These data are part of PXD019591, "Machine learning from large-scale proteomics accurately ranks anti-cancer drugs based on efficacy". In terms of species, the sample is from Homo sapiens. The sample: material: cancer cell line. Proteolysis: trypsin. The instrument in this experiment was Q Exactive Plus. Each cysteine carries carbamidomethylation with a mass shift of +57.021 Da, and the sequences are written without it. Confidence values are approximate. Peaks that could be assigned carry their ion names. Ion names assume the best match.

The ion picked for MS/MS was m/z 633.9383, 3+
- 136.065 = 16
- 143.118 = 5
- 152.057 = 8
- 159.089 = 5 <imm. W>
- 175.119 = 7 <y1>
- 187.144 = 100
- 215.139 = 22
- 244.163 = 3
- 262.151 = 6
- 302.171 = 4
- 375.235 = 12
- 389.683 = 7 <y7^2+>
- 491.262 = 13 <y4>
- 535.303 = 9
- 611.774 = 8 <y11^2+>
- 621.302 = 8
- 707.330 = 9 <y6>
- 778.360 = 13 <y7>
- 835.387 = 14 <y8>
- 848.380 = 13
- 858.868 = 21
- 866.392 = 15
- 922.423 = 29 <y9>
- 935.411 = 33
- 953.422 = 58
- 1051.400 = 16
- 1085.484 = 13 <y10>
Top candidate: LS[Phospho]WPNHYSGASESQTR, secure
PTMs: phosphorylation on S2; Monoisotopic mass: 1898.7949 Da; Precursor error: -0.9 ppm; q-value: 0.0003; Order not shown by the fragments: L1-N5, S11-E12, S13-T15